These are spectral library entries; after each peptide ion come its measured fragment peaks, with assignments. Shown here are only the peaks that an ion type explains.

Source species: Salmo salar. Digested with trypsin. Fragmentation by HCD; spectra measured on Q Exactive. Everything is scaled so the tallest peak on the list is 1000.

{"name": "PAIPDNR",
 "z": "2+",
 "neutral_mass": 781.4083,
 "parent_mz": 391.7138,
 "ions": [[169.098,1000,"b2+"],[289.162,683,"y2+"],[501.242,502,"y4+"],[141.103,442,"a2+"],[685.364,163,"y6+"],[272.136,107,"y2-NH3+"],[175.120,101,"y1+"],[614.327,100,"y5+"],[282.181,76,"b3+"],[484.217,64,"y4-NH3+"],[251.125,52,"y4++"],[213.087,29,"int PD"],[404.188,27,"y3+"],[327.131,25,"int PDN"],[158.093,21,"y1-NH3+"],[307.667,15,"y5++"]]}
ID confidence: fairly high, 90%

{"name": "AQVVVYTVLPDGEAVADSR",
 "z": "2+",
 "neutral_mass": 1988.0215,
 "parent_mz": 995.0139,
 "ions": [[200.103,1000,"b2+"],[299.171,948,"b3+"],[262.151,836,"y2+"],[1016.464,738,"y10+"],[398.240,563,"b4+"],[804.386,322,"y8+"],[1129.543,317,"y11+"],[199.145,185,"int VV"],[1492.706,173,"y14+"],[370.246,172,"a4+"],[497.307,152,"b5+"],[743.406,152,"b7-H2O+"],[1329.649,149,"y13+"],[1228.599,147,"y12+"],[618.319,122,"y6+"],[136.076,117,"immonium Y"],[183.076,109,"b2-NH3+"],[842.469,101,"b8-H2O+"],[469.313,82,"a5+"],[171.149,73,"int VV-CO"],[298.213,67,"int VVV"],[175.119,64,"y1+"],[201.124,63,"int TV"],[228.135,62,"int QV"],[158.092,58,"y1-NH3+"],[660.364,55,"b6+"],[761.410,55,"b7+"],[200.140,55,"int QV-CO"],[101.071,54,"immonium Q"],[327.204,54,"int QVV"],[258.109,53,"int GEA"],[377.178,50,"y3+"]]}
ID confidence: high, 99%